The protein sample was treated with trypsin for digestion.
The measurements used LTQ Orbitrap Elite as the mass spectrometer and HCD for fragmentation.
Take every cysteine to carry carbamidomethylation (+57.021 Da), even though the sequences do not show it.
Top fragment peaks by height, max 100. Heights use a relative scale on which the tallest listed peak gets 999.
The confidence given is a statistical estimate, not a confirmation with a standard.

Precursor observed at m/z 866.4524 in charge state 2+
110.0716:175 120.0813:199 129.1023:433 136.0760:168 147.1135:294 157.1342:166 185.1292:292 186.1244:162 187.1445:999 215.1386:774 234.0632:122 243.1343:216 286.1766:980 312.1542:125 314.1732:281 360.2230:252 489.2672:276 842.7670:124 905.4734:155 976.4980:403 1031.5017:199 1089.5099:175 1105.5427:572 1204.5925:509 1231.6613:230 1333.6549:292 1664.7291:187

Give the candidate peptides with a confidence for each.
TIALEVEASDTIENVK (firm, 99%)

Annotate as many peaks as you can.
129.1023 = y1-H2O, 147.1135 = y1, 157.1342 = internal IA-CO, 185.1292 = internal IA, 187.1445 = a2, 215.1386 = b2, 243.1343 = internal LE, 286.1766 = b3, 314.1732 = internal ALE, 360.2230 = y3, 489.2672 = y4, 905.4734 = y8, 976.4980 = y9, 1105.5427 = y10, 1204.5925 = y11, 1333.6549 = y12

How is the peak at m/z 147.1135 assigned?
The ion y1 accounts for m/z 147.1135: the last residue (K), charge 1+.

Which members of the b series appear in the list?
b2 and b3.

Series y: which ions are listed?
y1, y3, y4, y8, y9, y10, y11 and y12.

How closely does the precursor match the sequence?
Against the calculated m/z of 866.4542, the error is -2.1 ppm.